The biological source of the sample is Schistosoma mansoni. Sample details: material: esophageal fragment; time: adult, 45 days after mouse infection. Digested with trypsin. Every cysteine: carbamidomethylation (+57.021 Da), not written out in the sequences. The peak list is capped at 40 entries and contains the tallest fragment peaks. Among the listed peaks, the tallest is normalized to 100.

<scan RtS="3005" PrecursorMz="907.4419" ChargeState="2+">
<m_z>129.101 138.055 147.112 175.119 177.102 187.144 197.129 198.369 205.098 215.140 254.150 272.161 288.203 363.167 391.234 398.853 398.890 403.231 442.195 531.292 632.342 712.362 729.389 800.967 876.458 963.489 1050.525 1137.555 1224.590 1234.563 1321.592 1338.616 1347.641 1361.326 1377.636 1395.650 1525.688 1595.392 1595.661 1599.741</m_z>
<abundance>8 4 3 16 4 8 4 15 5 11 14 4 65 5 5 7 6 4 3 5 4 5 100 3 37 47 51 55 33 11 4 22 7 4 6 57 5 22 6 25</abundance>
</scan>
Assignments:
ion	m/z
y1 +R	175.119
y2 +I	288.203
y3 +D	403.231
y4 +Q	531.292
y5 +T	632.342
y6 +P	729.389
y7 +F	876.458
y8 +S	963.489
y9 +S	1050.525
y10 +S	1137.555
y11 +S	1224.590
y13 +GN	1395.650
y15 +GF	1599.741
b2 +IT	215.140
b3 +G	272.161
y6-NH3	712.362
y12-NH3	1321.592
y13-H2O	1377.636
y14-NH3	1525.688
b2-H2O	197.129
b3-H2O	254.150
a2	187.144
int(GF-CO)	177.102
int(GF)	205.098
int(TGFG)	363.167
int(PTQD)	442.195
Interpretation: ITGFGNSSSSFPTQDIR
Match probability: 0.99
Elemental formula: C78H120N22O28
Monoisotopic mass: 1812.8642 Da
Precursor error: +2.8 ppm
Share of listed intensity explained: 82%
Backbone bonds with an ion: 14 of 16
Protein's organism: Schistosoma mansoni